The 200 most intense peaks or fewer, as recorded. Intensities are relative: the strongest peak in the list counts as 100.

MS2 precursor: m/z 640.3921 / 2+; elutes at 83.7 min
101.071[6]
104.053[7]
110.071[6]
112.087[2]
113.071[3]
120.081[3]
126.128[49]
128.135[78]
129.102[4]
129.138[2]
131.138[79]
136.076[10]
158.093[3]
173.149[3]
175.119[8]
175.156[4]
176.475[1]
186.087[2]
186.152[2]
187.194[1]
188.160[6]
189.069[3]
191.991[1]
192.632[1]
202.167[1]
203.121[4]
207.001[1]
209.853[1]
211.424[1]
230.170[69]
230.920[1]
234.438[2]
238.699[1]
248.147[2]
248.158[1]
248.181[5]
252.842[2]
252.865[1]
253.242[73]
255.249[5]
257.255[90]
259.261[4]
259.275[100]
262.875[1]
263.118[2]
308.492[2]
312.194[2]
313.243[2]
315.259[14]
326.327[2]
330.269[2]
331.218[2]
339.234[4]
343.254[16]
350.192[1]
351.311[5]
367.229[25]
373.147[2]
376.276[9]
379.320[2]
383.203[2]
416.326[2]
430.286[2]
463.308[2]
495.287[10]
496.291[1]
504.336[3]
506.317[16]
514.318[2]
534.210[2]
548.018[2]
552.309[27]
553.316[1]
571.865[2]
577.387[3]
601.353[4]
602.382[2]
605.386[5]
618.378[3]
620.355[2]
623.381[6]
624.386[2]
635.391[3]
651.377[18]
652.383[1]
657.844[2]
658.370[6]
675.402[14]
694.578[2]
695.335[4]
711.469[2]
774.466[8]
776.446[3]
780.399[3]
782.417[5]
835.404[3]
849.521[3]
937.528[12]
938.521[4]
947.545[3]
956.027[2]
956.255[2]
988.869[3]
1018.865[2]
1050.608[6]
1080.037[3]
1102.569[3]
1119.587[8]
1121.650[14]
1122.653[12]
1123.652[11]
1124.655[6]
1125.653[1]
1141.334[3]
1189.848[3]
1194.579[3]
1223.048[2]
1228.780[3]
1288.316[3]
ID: (tmt)-IYVGNQK(tmt), firm, 99%
Elemental formula: C53[13C]8H100N12[15N]2O15; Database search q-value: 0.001; Precursor neutral mass: 1278.770 Da
Assignments: reporter ion at 131.138, reporter ion at 128.135, intact tag at 230.170, reporter ion at 126.128, b2 at 506.317, b1 at 343.254, a1 at 315.259, y4 at 675.402, y6 at 937.528, imm Y at 136.076, y1 at 376.276, y5 at 774.466, imm Q at 101.071, y4-NH3 at 658.370, b3 at 605.386, y3-NH3 at 601.353, y3 at 618.378, y2 at 504.336, b5 at 776.446, a3 at 577.387, reporter ion at 129.138
Probable co-eluting peptide: (tmt)-HQGVMVGMGQK(tmt)DSYVGDEAQSK(tmt)R, 5+, precursor 639.74. Ions: y1 at 175.119, b2 at 495.287, b3 at 552.309, b4 at 651.377, b5 at 782.417, y6 at 947.545

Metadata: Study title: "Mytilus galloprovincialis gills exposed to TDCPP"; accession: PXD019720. Taxonomy: Mytilus galloprovincialis. Gill proteins extracted in urea/thiourea/CHAPS, pooled (4 gills), acetone-precipitated, reduced, alkylated, trypsin-digested, TMT6plex-labelled, high-pH reversed-phase fractionated (8 fractions); nanoLC-MS/MS on an LTQ Orbitrap Elite. Proteins were cut into peptides with trypsin. Instrument for these spectra: LTQ Orbitrap Elite.